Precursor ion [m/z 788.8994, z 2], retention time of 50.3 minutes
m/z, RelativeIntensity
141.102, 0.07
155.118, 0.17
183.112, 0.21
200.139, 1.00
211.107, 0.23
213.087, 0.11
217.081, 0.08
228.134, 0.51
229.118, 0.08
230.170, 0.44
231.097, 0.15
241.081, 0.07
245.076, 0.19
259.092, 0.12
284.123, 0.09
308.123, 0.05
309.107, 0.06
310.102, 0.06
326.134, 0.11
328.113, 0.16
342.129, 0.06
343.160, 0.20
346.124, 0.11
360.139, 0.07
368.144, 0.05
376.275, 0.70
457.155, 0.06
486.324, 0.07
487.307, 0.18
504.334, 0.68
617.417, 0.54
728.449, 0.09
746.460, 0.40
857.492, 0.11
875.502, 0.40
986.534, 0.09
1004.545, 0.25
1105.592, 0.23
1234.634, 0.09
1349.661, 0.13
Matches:
1) NLDETEEELQK(+229.16) (very high, 99%)
Modifications: a TMT 6/10/11-plex tag on K11
Elemental formula: C63[13C]4H110N15[15N]O27
Theoretical neutral mass: 1575.7831 Da
Cleavages seen: 9 of 10
Order not fixed by the main ion series: N1-L2
Labelled peaks:
376.275: y1
504.334: y2
617.417: y3
746.460: y4
875.502: y5
1004.545: y6
1105.592: y7
1234.634: y8
1349.661: y9
228.134: b2
343.160: b3
486.324: y2-18
487.307: y2-17
728.449: y4-18
857.492: y5-18
986.534: y6-18
211.107: b2-17
326.134: b3-17
200.139: a2
213.087: internal ET-18
217.081: internal DE-28
229.118: internal LD
231.097: internal ET
241.081: internal EE-18
245.076: internal DE
259.092: internal EE
328.113: internal DET-18
342.129: internal ETE-18
346.124: internal DET
360.139: internal ETE
230.170: whole tag

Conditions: The sample under study is from Drosophila melanogaster. The sample: material: embryos; time: 18-24 h after egg laying; extract: anti-HA immunoprecipitation; mixed conditions: BRWD3-HA IP and Oregon-R control IP, 3 replicates each. Protease used: trypsin. Recorded with HCD fragmentation (instrument: Orbitrap Fusion).